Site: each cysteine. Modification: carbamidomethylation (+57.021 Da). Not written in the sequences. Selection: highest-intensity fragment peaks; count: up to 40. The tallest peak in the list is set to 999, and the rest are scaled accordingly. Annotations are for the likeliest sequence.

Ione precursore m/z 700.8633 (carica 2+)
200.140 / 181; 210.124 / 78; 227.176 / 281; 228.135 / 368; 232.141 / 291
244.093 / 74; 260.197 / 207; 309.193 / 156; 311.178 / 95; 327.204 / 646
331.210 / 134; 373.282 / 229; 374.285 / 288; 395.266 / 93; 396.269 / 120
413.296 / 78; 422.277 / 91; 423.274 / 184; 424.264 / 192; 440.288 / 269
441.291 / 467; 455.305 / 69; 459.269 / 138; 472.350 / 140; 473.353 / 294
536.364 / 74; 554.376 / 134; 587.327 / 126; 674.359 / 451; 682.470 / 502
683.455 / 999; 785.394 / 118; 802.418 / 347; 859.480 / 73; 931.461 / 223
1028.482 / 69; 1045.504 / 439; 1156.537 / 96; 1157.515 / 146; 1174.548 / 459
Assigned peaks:
ion	m/z
y_2	232.141
y_3	331.210
y_4	459.269
y_5	587.327
y_6	674.359
y_7	802.418
y_8	931.461
y_9	1045.504
y_10	1174.548
b_2	227.176
y_7-17	785.394
y_9-17	1028.482
y_10-18	1156.537
y_10-17	1157.515
Peptide matches: {"LLENEQSQQVGR": 0.99}
PTMs: none
Calculated mass: 1399.7056 Da
Precursor error: +4.6 ppm
Intensity explained: 35%
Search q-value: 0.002
Species: Galleria mellonella
Precursor neutral mass: 1399.712 Da
Specificity: one end was not made by the enzyme
Order not fixed by the main ion series: G11-R12

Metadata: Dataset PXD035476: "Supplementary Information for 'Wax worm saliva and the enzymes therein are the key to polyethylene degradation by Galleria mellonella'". Sample: Galleria mellonella. Experimental condition: material: saliva; time: larva; medium: beeswax. The peptides result from digestion with trypsin. Acquired on Q Exactive HF.